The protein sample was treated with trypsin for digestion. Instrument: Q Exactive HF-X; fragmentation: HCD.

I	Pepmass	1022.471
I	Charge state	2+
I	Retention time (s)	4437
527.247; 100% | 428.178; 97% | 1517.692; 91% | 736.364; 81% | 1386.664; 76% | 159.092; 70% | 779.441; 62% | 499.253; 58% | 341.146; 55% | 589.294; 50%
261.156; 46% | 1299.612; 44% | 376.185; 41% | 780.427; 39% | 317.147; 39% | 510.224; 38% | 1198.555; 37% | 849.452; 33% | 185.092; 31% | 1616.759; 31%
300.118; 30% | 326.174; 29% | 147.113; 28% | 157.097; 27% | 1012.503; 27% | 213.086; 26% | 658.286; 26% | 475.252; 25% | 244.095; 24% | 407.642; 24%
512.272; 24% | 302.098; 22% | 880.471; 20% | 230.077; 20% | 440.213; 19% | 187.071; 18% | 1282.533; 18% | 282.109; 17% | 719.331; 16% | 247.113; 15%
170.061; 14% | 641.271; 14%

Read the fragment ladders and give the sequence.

Neutral mass 2042.927 Da (precursor m/z 1022.471, 2+).

y series | from C-terminus | start H2O + H+ (19.018):
y1 147.113: +128.095 = K
y2 261.156: +114.043 = N
y3 376.185: +115.029 = D
y4 475.252: +99.067 = V
y5 589.294: +114.042 = N
y6 736.364: +147.070 = F
y7 849.452: +113.088 = L/I
y8 1012.503: +163.051 = Y
y ion 1299.612: +287.109 = a gap that could be T + W
y ion 1517.692: +218.080 = a gap that could be A + M(+15.99), or M + S
y ion 1616.759: +99.067 = V
The whole peptide (MH+) lies 427.18 above the last y ion, matching a gap (residues unknown)

Take a proton (1.007) as the start and read the b series from the N-terminus:
b2 185.092: +184.085 = a gap that could be P + S
b3 300.118: +115.026 = D
b4 428.178: +128.060 = Q
b5 527.247: +99.069 = V
b6 658.286: +131.039 = M

Across the two ladders, b 658.286 to the complement of y 1299.612: 87.04 = S

Partial sequence: [184.085]DQVMS[287.109]YLFNVDNK. Each L may be isoleucine.

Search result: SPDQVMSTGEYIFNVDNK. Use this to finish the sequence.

184.085 = SP (calculated 184.085)
287.109 = TGE (calculated 287.112)
The peptide's calculated mass is 2042.926 Da.

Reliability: firm
Annotation: 147.11 is y1, 157.10 is a2, 185.09 is b2, 187.07 is int GE, 213.09 is int PD, 230.08 is int DN, 244.10 is int DQ, 261.16 is y2, 282.11 is b3-H2O, 300.12 is b3, 341.15 is int PDQ, 376.19 is y3, 428.18 is b4, 440.21 is int PDQV, 475.25 is y4, 499.25 is a5, 510.22 is b5-NH3, 527.25 is b5, 589.29 is y5, 658.29 is b6, 719.33 is y6-NH3, 736.36 is y6, 849.45 is y7, 1012.50 is y8, 1299.61 is y11, 1386.66 is y12, 1517.69 is y13, 1616.76 is y14